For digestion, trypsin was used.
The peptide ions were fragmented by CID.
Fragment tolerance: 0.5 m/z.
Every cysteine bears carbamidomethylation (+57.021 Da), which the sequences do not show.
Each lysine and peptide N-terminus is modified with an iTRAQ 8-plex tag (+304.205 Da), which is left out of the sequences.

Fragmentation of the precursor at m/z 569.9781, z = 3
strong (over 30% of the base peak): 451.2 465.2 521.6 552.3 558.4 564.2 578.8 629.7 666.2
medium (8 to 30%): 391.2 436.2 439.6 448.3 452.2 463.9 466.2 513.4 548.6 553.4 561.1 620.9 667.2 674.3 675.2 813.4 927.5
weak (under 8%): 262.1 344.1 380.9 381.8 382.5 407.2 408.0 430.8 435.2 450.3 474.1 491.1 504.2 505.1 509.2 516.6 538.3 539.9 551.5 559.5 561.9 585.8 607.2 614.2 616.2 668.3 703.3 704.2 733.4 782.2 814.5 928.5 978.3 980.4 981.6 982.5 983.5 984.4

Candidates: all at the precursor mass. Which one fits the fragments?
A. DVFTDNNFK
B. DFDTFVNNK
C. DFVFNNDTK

Choice C (DFVFNNDTK). Count of matched b and y ions: 3 for A, 2 for B and 9 for C.

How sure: 99%
Interpreted peaks: 391.2 = y4++ | 448.3 = y5++ | 451.2 = y1 | 452.2 = y1 M+1 | 521.6 = y6++ or b6++ | 552.3 = y2 | 553.4 = y2 M+1 | 564.2 = parent-H2O+++ | 578.8 = b7++ | 629.7 = b8++ | 666.2 = b3 | 813.4 = b4 | 814.5 = b4 M+1 | 927.5 = b5 | 928.5 = b5 M+1